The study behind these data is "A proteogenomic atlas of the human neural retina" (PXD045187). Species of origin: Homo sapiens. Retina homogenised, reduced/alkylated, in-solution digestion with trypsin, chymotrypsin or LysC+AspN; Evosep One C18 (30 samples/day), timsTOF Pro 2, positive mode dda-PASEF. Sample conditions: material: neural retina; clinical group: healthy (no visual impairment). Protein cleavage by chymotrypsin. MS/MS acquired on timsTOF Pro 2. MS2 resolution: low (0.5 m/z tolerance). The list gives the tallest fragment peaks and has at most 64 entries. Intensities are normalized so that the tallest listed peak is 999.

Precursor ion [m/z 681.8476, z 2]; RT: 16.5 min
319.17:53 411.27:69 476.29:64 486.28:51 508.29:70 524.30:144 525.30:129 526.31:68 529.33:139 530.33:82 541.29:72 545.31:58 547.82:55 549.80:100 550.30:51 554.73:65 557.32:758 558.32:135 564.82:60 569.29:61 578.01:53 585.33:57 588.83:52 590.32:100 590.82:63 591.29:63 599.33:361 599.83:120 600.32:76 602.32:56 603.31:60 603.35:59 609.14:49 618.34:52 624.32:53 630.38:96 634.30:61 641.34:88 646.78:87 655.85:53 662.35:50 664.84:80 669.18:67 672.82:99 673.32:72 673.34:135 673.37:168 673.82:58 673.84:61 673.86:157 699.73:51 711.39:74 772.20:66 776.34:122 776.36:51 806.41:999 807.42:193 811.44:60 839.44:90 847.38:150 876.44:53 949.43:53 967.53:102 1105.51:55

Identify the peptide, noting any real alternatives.
1. KEDALPGQKTEF, confident

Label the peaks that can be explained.
524.30 [y4] | 529.33 [a5] | 557.32 [b5] | 558.32 [b5 M+1] | 599.33 [b11^2] | 634.30 [y5-18] | 672.82 [prec-18^2] | 711.39 [b7] | 806.41 [y7] | 807.42 [y7 M+1] | 811.44 [a8] | 839.44 [b8] | 949.43 [b9-18] | 967.53 [b9] | 1105.51 [y10]

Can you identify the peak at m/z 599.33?
Identity of m/z 599.33: b11^2 - the first 11 residues (KEDALPGQKTE), charge 2+.

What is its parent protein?
Basigin (BSG, P35613), residues 179 to 190.

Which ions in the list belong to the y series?
y4, y7 and y10.